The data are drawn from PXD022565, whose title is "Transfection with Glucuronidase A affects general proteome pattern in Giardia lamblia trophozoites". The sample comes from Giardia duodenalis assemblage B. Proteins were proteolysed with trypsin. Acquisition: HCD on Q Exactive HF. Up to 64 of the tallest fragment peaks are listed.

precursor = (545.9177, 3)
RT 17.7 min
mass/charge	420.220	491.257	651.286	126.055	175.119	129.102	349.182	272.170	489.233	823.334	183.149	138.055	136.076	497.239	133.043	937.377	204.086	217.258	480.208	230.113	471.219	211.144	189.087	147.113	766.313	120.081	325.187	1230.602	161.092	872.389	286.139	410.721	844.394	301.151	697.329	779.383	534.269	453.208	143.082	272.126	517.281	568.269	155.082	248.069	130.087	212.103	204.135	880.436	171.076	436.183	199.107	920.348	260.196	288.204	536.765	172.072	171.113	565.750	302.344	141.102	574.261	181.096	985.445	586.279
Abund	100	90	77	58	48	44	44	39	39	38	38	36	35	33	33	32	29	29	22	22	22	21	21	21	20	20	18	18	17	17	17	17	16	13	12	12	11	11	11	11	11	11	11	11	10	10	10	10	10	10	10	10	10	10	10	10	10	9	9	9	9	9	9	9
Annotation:
m/z 175.12: y1+ +R
m/z 349.18: y3+ +SS
m/z 420.22: y4+ +A
m/z 491.26: y5+ +A
m/z 651.29: y6+ +C[Carbamidomethyl]
m/z 766.31: y7+ +D
m/z 823.33: y8+ +G
m/z 937.38: y9+ +N
m/z 574.26: y11++ +PL
m/z 189.09: b2+ +TS
m/z 489.23: b5+ +TQA
m/z 586.28: b6+ +P
m/z 920.35: y9-NH3+
m/z 565.75: y11-NH3++
m/z 171.08: b2-H2O+
m/z 272.13: b3-H2O+
m/z 471.22: b5-H2O+
m/z 568.27: b6-H2O+
m/z 161.09: a2+
m/z 143.08: internal-AA
m/z 172.07: internal-NG
m/z 183.15: internal-PL-CO
m/z 211.14: internal-PL
m/z 212.10: internal-TQ-H2O
m/z 230.11: internal-TQ
m/z 301.15: internal-TQA
m/z 325.19: internal-PLN
m/z 133.04: imm. C(cam)
Best hit: TSTQAPLNGDC[Carbamidomethyl]AASSR
P(correct): 99%
Modifications: carbamidomethylation on C11 | Formula: C63H106N22O27S | Precursor mass error: -0.4 ppm | Backbone bonds with an ion: 11 of 15